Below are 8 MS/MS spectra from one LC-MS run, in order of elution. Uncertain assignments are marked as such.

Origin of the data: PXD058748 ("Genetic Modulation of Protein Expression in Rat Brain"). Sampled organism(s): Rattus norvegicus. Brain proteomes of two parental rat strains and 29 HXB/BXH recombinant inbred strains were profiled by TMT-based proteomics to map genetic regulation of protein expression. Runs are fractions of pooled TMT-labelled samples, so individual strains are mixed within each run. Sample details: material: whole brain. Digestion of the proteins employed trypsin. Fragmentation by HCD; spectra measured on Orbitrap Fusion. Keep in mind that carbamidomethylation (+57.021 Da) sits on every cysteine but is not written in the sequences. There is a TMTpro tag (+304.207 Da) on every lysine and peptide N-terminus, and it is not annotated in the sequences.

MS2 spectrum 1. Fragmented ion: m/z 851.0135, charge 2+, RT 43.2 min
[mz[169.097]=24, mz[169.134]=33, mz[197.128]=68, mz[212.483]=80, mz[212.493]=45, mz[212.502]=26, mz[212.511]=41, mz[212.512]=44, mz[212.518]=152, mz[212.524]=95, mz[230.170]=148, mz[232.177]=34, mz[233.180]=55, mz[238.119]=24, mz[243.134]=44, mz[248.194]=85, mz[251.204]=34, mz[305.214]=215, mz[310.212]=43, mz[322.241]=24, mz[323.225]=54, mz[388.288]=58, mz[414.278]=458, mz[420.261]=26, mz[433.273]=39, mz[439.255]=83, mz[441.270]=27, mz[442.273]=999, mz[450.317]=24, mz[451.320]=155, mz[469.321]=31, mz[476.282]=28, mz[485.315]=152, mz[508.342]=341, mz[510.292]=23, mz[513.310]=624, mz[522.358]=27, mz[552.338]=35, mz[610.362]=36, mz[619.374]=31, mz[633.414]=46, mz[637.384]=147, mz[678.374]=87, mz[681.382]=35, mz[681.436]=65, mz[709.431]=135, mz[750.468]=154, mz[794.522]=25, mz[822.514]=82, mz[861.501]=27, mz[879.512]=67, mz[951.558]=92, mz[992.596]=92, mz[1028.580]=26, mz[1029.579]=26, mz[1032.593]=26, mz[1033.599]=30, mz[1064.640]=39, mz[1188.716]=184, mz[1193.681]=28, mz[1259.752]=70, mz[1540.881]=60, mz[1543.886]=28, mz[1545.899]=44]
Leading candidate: HAPVLELEGK
Assignment confidence: almost certain, 99%
Modified residues: only the fixed ones
Chemical formula: C65[13C]14H131N15[15N]4O21
Precursor error: +0.4 ppm
Explained intensity: 75%
Bonds covered: 9 of 9
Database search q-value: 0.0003
Organism: Rattus norvegicus
Order not fixed by the main ion series: none
Matched peaks: 169.097 internal AP; 169.134 internal PV-CO; 197.128 internal PV; 243.134 internal LE; 305.214 whole tag; 310.212 internal PVL; 414.278 a1; 439.255 internal PVLE; 442.273 b1; 451.320 y1; 476.282 b6²⁺; 485.315 a2; 508.342 y2; 513.310 b2; 552.338 internal PVLEL; 610.362 b3; 619.374 y3-H2O; 637.384 y3; 681.382 internal PVLELE; 681.436 a4; 709.431 b4; 750.468 y4; 794.522 a5; 822.514 b5; 861.501 y5-H2O; 879.512 y5; 951.558 b6; 992.596 y6; 1064.640 b7; 1188.716 y8; 1193.681 b8; 1259.752 y9

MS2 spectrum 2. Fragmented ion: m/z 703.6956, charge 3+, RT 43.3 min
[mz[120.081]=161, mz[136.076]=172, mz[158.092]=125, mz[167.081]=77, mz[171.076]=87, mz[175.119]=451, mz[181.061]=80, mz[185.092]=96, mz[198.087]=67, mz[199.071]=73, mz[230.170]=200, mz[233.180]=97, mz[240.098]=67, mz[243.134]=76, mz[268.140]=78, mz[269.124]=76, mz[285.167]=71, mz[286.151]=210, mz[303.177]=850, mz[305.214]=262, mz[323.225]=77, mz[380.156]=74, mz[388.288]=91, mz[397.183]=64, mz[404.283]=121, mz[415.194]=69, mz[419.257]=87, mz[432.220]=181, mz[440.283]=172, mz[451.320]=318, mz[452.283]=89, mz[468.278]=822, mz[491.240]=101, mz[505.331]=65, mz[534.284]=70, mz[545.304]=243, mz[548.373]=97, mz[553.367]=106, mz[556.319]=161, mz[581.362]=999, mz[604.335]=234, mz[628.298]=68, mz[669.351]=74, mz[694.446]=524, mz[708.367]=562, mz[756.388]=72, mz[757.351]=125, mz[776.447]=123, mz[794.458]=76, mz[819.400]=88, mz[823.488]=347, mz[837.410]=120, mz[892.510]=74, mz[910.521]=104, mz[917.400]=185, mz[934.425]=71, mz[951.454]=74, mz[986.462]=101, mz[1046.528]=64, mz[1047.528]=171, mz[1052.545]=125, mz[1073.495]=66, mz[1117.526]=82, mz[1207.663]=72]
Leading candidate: VTTTSIESPFNHGCVR
Assignment confidence: highly likely, 90%
Modified residues: only the fixed ones
Chemical formula: C84[13C]7H146N24[15N]2O29S
Precursor error: +0.2 ppm
Explained intensity: 16%
Bonds covered: 8 of 15
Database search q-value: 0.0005
Organism: Rattus norvegicus
Order not fixed by the main ion series: T3-S5, I6-E7, P9-N11, G13-V15
Matched peaks: 120.081 imm. F; 158.092 y1-NH3; 175.119 y1; 305.214 whole tag; 404.283 b1; 491.240 y4; 505.331 b2; 628.298 y5; 776.447 b5-H2O; 794.458 b5; 986.462 y8; 1073.495 y9

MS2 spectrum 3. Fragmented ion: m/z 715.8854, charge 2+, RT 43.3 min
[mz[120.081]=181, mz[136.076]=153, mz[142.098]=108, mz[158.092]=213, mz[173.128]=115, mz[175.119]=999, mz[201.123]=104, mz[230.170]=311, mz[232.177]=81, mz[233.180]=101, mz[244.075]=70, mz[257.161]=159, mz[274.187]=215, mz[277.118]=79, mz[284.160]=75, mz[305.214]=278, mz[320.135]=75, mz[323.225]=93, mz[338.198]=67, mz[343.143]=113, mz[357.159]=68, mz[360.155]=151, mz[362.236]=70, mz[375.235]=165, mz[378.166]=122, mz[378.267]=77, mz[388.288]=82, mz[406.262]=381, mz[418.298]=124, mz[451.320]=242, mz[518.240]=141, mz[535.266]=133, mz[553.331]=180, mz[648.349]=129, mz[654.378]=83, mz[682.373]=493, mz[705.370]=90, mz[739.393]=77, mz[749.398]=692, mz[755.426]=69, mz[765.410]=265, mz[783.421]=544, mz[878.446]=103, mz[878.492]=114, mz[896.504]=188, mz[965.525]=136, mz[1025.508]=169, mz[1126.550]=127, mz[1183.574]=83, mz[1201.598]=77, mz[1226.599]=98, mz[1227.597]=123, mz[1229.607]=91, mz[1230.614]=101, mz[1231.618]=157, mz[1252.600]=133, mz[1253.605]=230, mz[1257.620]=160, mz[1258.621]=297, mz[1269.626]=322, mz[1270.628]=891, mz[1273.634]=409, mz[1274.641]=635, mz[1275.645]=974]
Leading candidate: TFETLCTVR
Assignment confidence: almost certain, 99%
Modified residues: only the fixed ones
Chemical formula: C56[13C]7H104N14[15N]2O19S
Precursor error: +0.2 ppm
Explained intensity: 48%
Bonds covered: 8 of 8
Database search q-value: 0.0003
Order not fixed by the main ion series: none
Matched peaks: 120.081 imm. F; 158.092 y1-NH3; 173.128 internal TV-CO; 175.119 y1; 201.123 internal TV; 257.161 y2-NH3; 274.187 y2; 277.118 internal FE; 305.214 whole tag; 360.155 internal FET-H2O; 375.235 y3; 378.166 internal FET; 378.267 a1; 406.262 b1; 518.240 y4-NH3; 535.266 y4; 553.331 b2; 648.349 y5; 654.378 a3; 682.373 b3; 749.398 y6; 755.426 a4; 765.410 b4-H2O; 783.421 b4; 878.446 y7; 878.492 b5-H2O; 896.504 b5; 1025.508 y8

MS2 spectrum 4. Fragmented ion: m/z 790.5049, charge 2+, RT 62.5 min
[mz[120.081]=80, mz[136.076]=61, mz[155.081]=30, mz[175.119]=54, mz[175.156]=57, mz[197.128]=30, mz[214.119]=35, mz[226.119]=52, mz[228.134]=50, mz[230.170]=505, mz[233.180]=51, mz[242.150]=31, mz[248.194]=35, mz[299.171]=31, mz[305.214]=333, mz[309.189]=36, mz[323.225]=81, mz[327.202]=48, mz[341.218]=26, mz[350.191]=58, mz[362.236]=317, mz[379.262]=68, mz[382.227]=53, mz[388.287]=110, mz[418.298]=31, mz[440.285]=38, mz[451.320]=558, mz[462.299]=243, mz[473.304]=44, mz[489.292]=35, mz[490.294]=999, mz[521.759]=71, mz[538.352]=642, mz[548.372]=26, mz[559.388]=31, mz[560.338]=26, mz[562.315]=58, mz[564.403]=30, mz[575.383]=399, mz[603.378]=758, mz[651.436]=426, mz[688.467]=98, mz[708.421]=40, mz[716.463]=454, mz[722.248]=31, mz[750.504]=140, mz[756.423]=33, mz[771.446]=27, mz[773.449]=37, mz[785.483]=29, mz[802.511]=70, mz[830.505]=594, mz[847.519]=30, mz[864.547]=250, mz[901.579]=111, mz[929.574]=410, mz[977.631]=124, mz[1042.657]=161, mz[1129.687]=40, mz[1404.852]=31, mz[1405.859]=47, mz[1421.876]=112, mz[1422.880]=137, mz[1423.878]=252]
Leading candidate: GQIINVLSK
Assignment confidence: almost certain, 99%
Modified residues: only the fixed ones
Chemical formula: C59[13C]14H128N14[15N]4O19
Precursor error: -0.1 ppm
Explained intensity: 75%
Bonds covered: 8 of 8
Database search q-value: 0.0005
Organism: Rattus norvegicus
Order not fixed by the main ion series: none
Matched peaks: 214.119 internal NV; 228.134 internal IN; 242.150 internal QI; 305.214 whole tag; 327.202 internal INV; 341.218 internal IIN; 362.236 b1; 440.285 internal IINV; 451.320 y1; 462.299 a2; 490.294 b2; 538.352 y2; 575.383 a3; 603.378 b3; 651.436 y3; 688.467 a4; 716.463 b4; 750.504 y4; 802.511 a5; 830.505 b5; 847.519 y5-NH3; 864.547 y5; 901.579 a6; 929.574 b6; 977.631 y6; 1042.657 b7; 1129.687 b8

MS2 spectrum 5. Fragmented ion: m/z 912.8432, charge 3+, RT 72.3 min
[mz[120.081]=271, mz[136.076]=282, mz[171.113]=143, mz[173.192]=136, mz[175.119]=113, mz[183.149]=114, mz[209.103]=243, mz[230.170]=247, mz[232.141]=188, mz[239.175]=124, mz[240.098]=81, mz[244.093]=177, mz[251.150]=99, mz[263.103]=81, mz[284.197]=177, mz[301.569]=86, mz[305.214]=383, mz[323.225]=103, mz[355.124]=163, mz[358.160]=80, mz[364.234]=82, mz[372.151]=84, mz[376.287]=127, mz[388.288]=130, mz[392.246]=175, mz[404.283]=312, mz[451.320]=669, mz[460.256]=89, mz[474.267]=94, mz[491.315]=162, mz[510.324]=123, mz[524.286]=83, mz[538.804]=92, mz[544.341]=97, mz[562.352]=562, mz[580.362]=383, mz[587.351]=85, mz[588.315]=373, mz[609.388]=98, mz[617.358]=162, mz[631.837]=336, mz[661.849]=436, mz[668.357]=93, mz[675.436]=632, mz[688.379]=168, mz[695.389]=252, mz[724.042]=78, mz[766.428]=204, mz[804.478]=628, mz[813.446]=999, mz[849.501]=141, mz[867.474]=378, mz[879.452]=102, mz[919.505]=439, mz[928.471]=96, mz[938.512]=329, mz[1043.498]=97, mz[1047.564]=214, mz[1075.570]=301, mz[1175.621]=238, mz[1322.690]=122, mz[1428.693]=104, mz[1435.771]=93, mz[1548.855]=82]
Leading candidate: VSALEDQQFLIIHATADEK
Assignment confidence: almost certain, 99%
Modified residues: only the fixed ones
Chemical formula: C110[13C]14H200N26[15N]4O38
Precursor error: +3.2 ppm
Explained intensity: 55%
Bonds covered: 18 of 18
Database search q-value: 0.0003
Organism: Rattus norvegicus
Order not fixed by the main ion series: none
Matched peaks: 120.081 imm. F; 209.103 internal HA; 244.093 internal DQ; 251.150 internal IH; 305.214 whole tag; 358.160 internal LED; 364.234 internal IIH; 372.151 internal DQQ; 376.287 a1; 404.283 b1; 451.320 y1; 491.315 b2; 544.341 b3-H2O; 562.352 b3; 580.362 y2; 675.436 b4; 695.389 y3; 766.428 y4; 804.478 b5; 867.474 y5; 919.505 b6; 938.512 y6; 1047.564 b7; 1075.570 y7; 1175.621 b8; 1322.690 b9; 1435.771 b10; 1548.855 b11

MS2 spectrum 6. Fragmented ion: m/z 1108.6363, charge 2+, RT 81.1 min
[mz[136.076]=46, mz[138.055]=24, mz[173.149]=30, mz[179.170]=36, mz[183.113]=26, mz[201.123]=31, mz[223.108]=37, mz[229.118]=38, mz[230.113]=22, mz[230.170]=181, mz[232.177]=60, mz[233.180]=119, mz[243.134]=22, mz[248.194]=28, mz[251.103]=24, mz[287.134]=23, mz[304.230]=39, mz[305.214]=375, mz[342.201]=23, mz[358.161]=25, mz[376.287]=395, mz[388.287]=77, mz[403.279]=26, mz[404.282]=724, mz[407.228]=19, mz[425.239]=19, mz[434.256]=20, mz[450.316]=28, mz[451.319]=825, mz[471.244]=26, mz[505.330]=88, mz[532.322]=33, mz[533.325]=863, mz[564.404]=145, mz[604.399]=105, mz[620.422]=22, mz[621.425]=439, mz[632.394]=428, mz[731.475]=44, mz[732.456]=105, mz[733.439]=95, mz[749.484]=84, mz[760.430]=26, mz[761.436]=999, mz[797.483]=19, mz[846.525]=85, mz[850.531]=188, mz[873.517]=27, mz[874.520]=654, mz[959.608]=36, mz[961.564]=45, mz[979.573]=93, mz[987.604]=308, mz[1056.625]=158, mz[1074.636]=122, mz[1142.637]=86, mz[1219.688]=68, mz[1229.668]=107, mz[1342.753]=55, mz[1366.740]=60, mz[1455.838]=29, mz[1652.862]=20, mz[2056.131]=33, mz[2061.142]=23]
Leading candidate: VEVELLSYETQGLK
Assignment confidence: almost certain, 99%
Modified residues: only the fixed ones
Chemical formula: C88[13C]14H168N18[15N]4O31
Precursor error: -0.7 ppm
Explained intensity: 90%
Bonds covered: 13 of 13
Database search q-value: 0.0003
Order not fixed by the main ion series: none
Matched peaks: 136.076 imm. Y; 183.113 internal LS-H2O; 201.123 internal LS; 223.108 internal SY-CO; 229.118 internal EV; 230.113 internal TQ; 243.134 internal EL; 251.103 internal SY; 287.134 internal TQG; 305.214 whole tag; 342.201 internal VEL; 358.161 internal EVE; 376.287 a1; 404.282 b1; 451.319 y1; 471.244 internal EVEL; 505.330 a2; 533.325 b2; 564.404 y2; 604.399 a3; 621.425 y3; 632.394 b3; 731.475 y4-H2O; 732.456 y4-NH3; 733.439 a4; 749.484 y4; 761.436 b4; 846.525 a5; 850.531 y5; 874.520 b5; 959.608 a6; 961.564 y6-H2O; 979.573 y6; 987.604 b6; 1056.625 b7-H2O; 1074.636 b7; 1142.637 y7; 1219.688 b8-H2O; 1229.668 y8; 1342.753 y9; 1366.740 b9; 1455.838 y10; 1652.862 b12

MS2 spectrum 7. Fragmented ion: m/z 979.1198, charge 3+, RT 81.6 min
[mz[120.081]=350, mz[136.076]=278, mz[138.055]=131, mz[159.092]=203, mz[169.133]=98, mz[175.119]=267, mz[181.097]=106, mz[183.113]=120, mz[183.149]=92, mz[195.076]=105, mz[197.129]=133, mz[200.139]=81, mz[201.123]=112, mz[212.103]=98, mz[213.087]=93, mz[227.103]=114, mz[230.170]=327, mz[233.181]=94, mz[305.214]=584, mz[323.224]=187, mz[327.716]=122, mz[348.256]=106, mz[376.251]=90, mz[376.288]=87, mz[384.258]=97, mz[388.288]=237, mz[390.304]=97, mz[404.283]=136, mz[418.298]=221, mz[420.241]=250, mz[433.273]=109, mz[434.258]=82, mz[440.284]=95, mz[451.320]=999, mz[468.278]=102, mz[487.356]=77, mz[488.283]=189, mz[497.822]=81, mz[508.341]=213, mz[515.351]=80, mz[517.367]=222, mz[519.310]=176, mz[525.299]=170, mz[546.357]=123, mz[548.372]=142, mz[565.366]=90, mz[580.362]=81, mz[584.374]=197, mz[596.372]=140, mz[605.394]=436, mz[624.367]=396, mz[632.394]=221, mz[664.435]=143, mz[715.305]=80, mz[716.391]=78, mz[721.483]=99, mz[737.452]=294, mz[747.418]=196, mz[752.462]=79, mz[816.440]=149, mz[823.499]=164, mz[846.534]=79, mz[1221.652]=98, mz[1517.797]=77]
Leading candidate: DVLDCVVDEMDFSNM(ox)ELDEALR
Assignment confidence: about even, 55%
Also possible: DVLDCVVDEM(ox)DFSNMELDEALR, less likely, 30%
The peaks do not settle the modification site.
Organism: Rattus norvegicus
Matched peaks (first sequence): 120.081 imm. F; 175.119 y1; 305.214 whole tag; 420.241 b1; 488.283 y4; 519.310 b2; 632.394 b3; 716.391 y6; 747.418 b4

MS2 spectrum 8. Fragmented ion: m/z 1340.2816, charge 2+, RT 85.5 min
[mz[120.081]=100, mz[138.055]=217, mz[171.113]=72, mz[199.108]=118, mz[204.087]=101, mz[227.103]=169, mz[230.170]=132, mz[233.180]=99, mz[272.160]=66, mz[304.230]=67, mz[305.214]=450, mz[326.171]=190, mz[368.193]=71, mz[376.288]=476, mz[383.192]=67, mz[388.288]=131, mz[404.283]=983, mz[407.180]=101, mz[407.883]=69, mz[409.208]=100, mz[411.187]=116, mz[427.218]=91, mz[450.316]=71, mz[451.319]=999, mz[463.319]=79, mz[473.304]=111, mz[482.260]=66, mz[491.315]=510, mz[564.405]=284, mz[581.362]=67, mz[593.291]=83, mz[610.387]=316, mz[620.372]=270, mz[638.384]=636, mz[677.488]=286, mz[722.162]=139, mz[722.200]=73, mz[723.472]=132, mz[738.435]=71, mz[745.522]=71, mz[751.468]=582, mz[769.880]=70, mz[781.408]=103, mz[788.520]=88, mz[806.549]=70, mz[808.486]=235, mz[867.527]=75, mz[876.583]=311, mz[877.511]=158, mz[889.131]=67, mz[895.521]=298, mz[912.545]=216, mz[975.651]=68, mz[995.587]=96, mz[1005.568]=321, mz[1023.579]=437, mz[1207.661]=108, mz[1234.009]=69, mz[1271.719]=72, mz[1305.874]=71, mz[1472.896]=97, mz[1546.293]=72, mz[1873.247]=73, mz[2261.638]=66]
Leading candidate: VSFLGSQPSPEVTAVAQLLK
Assignment confidence: almost certain, 99%
Modified residues: only the fixed ones
Chemical formula: C110[13C]14H205N25[15N]4O35
Precursor error: -0.7 ppm
Explained intensity: 77%
Bonds covered: 13 of 19
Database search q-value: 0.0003
Organism: Rattus norvegicus
Order not fixed by the main ion series: P8-S9, P10-A14, A16-Q17
Matched peaks: 120.081 imm. F; 171.113 internal LG; 199.108 internal PE-CO; 227.103 internal PE; 272.160 internal VTA; 305.214 whole tag; 326.171 internal PEV; 376.288 a1; 404.283 b1; 411.187 internal PSPE; 427.218 internal PEVT; 451.319 y1; 463.319 a2; 473.304 b2-H2O; 491.315 b2; 564.405 y2; 610.387 a3; 620.372 b3-H2O; 638.384 b3; 677.488 y3; 723.472 a4; 751.468 b4; 788.520 y4-NH3; 808.486 b5; 867.527 a6; 876.583 y5; 877.511 b6-H2O; 895.521 b6; 975.651 y6; 995.587 a7; 1005.568 b7-H2O; 1023.579 b7; 1207.661 b9; 1472.896 y11